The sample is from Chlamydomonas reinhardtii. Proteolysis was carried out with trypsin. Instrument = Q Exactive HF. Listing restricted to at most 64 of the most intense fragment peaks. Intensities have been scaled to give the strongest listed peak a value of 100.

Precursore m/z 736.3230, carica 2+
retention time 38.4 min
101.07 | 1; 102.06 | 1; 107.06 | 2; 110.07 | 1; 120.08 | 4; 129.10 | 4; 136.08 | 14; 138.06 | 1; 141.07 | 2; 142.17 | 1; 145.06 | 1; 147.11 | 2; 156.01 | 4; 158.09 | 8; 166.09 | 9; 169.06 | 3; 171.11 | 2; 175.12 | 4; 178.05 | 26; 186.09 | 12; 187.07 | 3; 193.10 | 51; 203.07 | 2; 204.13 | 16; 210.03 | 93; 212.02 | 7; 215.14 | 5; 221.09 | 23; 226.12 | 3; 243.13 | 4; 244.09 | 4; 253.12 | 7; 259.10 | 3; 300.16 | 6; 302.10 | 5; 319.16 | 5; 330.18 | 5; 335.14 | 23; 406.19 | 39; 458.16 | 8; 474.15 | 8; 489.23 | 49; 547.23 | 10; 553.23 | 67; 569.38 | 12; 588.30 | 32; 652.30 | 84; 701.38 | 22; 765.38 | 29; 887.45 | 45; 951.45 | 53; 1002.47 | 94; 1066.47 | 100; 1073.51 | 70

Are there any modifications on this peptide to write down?
Yes, the peptide bears oxidation on M10.

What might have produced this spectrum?
GYNADGELVM(+15.99)SDGK
Confidence in the match: 0.99

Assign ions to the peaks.
102.06 E immonium
129.10 y1-H2O
136.08 Y immonium
147.11 y1
158.09 internal NA-CO
186.09 internal NA
187.07 internal AD
193.10 a2
203.07 internal SD
204.13 y2
215.14 internal EL-CO
221.09 b2
243.13 internal EL
244.09 internal ADG
300.16 internal GEL
302.10 internal DGE
319.16 y3
335.14 b3
489.23 y5-CH4SO
553.23 y5
588.30 y6-CH4SO
652.30 y6
701.38 y7-CH4SO
765.38 y7
887.45 y9-CH4SO
951.45 y9
1002.47 y10-CH4SO
1073.51 y11-CH4SO

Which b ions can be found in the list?
b2 and b3.